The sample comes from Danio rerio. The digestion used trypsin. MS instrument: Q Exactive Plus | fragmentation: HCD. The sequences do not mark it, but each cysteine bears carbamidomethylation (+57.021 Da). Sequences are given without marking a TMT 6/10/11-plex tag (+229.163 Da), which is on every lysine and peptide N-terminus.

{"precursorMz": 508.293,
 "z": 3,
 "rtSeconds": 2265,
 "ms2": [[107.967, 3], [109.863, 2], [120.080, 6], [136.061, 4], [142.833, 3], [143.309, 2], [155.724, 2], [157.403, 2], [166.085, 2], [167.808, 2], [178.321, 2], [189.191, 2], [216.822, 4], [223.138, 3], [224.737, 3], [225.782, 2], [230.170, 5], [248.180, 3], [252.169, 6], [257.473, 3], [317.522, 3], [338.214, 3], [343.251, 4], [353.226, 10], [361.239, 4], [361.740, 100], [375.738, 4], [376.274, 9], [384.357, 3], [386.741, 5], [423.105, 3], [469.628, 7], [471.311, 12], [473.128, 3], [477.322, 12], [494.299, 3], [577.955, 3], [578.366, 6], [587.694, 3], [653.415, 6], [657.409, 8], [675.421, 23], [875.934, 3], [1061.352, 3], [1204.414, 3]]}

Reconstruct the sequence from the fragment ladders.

The neutral mass is 1521.857 Da for the 3+ precursor at m/z 508.293.

y series, read from the C-terminus, starting from water plus a proton (19.018):
y1 376.274: +357.256 = K(+229.16)
y2 477.322: +101.048 = T
y3 578.366: +101.044 = T
y4 675.421: +97.055 = P
Final y -> MH+: 847.44 = an open gap

b ladder, read from the N-terminal end, beginning with a proton (1.007):
b1 343.251: +342.244 = L/I with the terminal +229.16
b2 471.311: +128.060 = Q

The complement of y 675.421 lies 377.14 from b 471.311: an open gap

These steps get as far as LQ<377.14>PTTK, leaving the gaps open. L = Leu or Ile.

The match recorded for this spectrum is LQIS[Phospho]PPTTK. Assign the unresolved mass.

IS[Phospho]P accounts for the 377.14 gap (calc. 377.135).
Peptide mass: 1521.857 Da (calculated).

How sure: 99%
Annotated peaks: y1 376.274 | y2 477.322 | y3 578.366 | y4 675.421 | y4 2+ 338.214 | y5 2+ 386.741 | b1 343.251 | b2 471.311 | y4-H2O 657.409 | b4-H3PO4 653.415 | intact tag 230.170